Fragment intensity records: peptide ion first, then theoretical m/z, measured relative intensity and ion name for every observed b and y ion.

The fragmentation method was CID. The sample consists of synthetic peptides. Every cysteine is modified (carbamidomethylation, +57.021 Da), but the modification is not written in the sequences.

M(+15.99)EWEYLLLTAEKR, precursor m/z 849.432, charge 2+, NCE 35
277.085(4) "b2", 303.214(26) "y2", 359.216(1) "y6(2+)",
432.257(11) "y3", 463.165(27) "b3", 472.300(1) "y8(2+)",
503.294(27) "y4", 553.832(5) "y9(2+)", 592.207(19) "b4",
604.341(84) "y5", 618.353(4) "y10(2+)", 711.393(65) "y11(2+)",
717.425(100) "y6", 755.271(15) "b5", 762.376(1) "b12(2+)",
775.914(4) "y12(2+)", 830.509(98) "y7", 868.355(16) "b6",
943.594(77) "y8", 981.439(28) "b7", 1094.523(19) "b8",
1106.657(84) "y9", 1195.570(8) "b9", 1235.699(52) "y10",
1266.608(1) "b10", 1395.650(6) "b11", 1421.779(21) "y11",
1523.745(1) "b12", 1550.821(2) "y12"

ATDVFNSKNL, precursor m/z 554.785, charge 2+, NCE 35
173.092(6) "b2", 246.145(20) "y2", 288.119(28) "b3",
288.161(28) "y5(2+)", 361.695(2) "y6(2+)", 374.240(13) "y3",
387.187(39) "b4", 411.229(1) "y7(2+)", 432.217(2) "b8(2+)",
461.272(25) "y4", 468.743(6) "y8(2+)", 489.238(70) "b9(2+)",
519.267(9) "y9(2+)", 534.256(26) "b5", 575.315(43) "y5",
648.299(13) "b6", 722.383(100) "y6", 735.331(8) "b7",
821.452(19) "y7", 863.426(50) "b8", 936.479(33) "y8",
977.469(22) "b9", 1037.526(1) "y9"

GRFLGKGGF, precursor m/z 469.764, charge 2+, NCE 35
166.086(33) "y1", 214.130(13) "b2", 223.108(11) "y2",
233.126(2) "y5(2+)", 266.156(1) "b5(2+)", 280.129(11) "y3",
330.203(7) "b6(2+)", 358.714(38) "b7(2+)", 361.198(14) "b3",
363.203(2) "y7(2+)", 387.224(63) "b8(2+)", 408.224(9) "y4",
441.253(2) "y8(2+)", 465.246(6) "y5", 474.282(18) "b4",
531.304(40) "b5", 578.330(10) "y6", 659.399(100) "b6",
716.420(10) "b7", 725.398(15) "y7", 773.442(4) "b8"

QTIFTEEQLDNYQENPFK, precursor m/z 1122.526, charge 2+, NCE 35
343.198(1) "b3", 391.234(28) "y3", 490.266(4) "b4",
505.277(26) "y4", 577.759(1) "y9(2+)", 591.314(1) "b5",
634.301(21) "y10(2+)", 634.320(21) "y5", 698.331(2) "y11(2+)",
720.356(2) "b6", 762.378(23) "y6", 827.373(1) "y13(2+)",
849.399(8) "b7", 877.897(6) "y14(2+)", 925.441(29) "y7",
951.431(12) "y15(2+)", 977.457(12) "b8", 1007.973(8) "y16(2+)",
1039.484(47) "y8", 1058.497(18) "y17(2+)", 1090.542(100) "b9",
1154.511(80) "y9", 1205.568(17) "b10", 1267.595(49) "y10",
1319.611(7) "b11", 1395.654(33) "y11", 1482.675(6) "b12",
1524.697(34) "y12", 1610.733(6) "b13", 1653.739(17) "y13",
1739.776(13) "b14", 1754.787(18) "y14", 1853.819(15) "b15",
1901.855(11) "y15", 1950.872(1) "b16"

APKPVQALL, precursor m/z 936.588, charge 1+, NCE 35
297.192(2) "b3", 394.245(1) "b4", 444.282(2) "y4",
493.313(9) "b5", 543.350(1) "y5", 621.372(22) "b6",
640.403(51) "y6", 692.409(38) "b7", 768.498(68) "y7",
805.493(100) "b8", 865.551(5) "y8"

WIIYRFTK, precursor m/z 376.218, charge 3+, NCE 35
147.113(1) "y1", 198.118(1) "y3(2+)", 248.160(1) "y2",
276.169(1) "y4(2+)", 300.171(17) "b2", 357.700(12) "y5(2+)",
366.713(1) "b5(2+)", 395.229(1) "y3", 413.255(2) "b3",
414.242(100) "y6(2+)", 470.784(74) "y7(2+)", 551.330(1) "y4",
576.318(1) "b4", 714.393(1) "y5", 732.419(1) "b5",
827.477(1) "y6", 879.488(1) "b6"

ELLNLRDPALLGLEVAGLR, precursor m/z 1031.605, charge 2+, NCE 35
288.203(1) "y2", 345.224(1) "y3", 356.218(1) "b3",
416.262(1) "y4", 464.285(1) "y9(2+)", 470.261(1) "b4",
511.785(1) "b9(2+)", 515.330(8) "y5", 556.345(1) "y11(2+)",
568.327(1) "b10(2+)", 583.345(1) "b5", 604.872(1) "y12(2+)",
644.373(2) "y6", 653.380(2) "b12(2+)", 662.385(1) "y13(2+)",
709.922(1) "b13(2+)", 739.446(6) "b6", 740.436(3) "y14(2+)",
757.457(7) "y7", 774.443(1) "b14(2+)", 796.978(2) "y15(2+)",
814.478(8) "y8", 823.977(1) "b15(2+)", 853.999(1) "y16(2+)",
854.473(65) "b7", 859.496(1) "b16(2+)", 888.007(1) "b17(2+)",
910.541(3) "y17(2+)", 927.562(6) "y9", 944.549(1) "b18(2+)",
951.526(1) "b8", 1022.563(19) "b9", 1040.646(3) "y10",
1111.683(1) "y11", 1135.647(4) "b10", 1208.736(100) "y12",
1248.731(5) "b11", 1305.753(7) "b12", 1323.763(11) "y13",
1418.837(3) "b13", 1479.864(1) "y14", 1547.879(8) "b14",
1592.948(1) "y15", 1646.948(2) "b15", 1706.991(1) "y16",
1717.985(2) "b16", 1775.006(1) "b17", 1820.075(1) "y17",
1888.090(3) "b18"